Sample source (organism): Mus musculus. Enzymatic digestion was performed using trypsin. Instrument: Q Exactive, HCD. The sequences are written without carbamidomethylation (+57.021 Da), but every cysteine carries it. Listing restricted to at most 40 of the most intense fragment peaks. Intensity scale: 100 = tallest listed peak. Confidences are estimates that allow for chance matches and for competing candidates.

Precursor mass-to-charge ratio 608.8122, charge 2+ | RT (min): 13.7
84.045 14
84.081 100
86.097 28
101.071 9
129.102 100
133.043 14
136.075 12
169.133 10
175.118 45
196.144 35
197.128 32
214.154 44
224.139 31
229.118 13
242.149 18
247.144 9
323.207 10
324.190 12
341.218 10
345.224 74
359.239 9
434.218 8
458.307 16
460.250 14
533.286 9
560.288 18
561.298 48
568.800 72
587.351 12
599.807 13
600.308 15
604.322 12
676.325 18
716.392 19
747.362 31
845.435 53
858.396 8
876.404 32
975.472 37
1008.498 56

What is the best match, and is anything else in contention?
QLVEADTN(+0.98)GLR 0.99

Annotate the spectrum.
m/z 175.118: y(1)
m/z 345.224: y(3)
m/z 460.250: y(4)
m/z 561.298: y(5)
m/z 676.325: y(6)
m/z 747.362: y(7)
m/z 876.404: y(8)
m/z 975.472: y(9)
m/z 242.149: b(2)
m/z 341.218: b(3)
m/z 858.396: y(8)-H2O
m/z 224.139: b(2)-H2O
m/z 323.207: b(3)-H2O
m/z 324.190: b(3)-NH3
m/z 101.071: a(1)
m/z 214.154: a(2)
m/z 599.807: p-H2O^2+
m/z 229.118: int VE
m/z 84.045: Imm-E-H2O
m/z 86.097: Imm-L/I
m/z 600.308: p-H2O^2+ 13C

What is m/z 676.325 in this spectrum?
mz=676.325; ion=y(6); description=the last 6 residues (DTNGLR), charge 1+

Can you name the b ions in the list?
b2 and b3.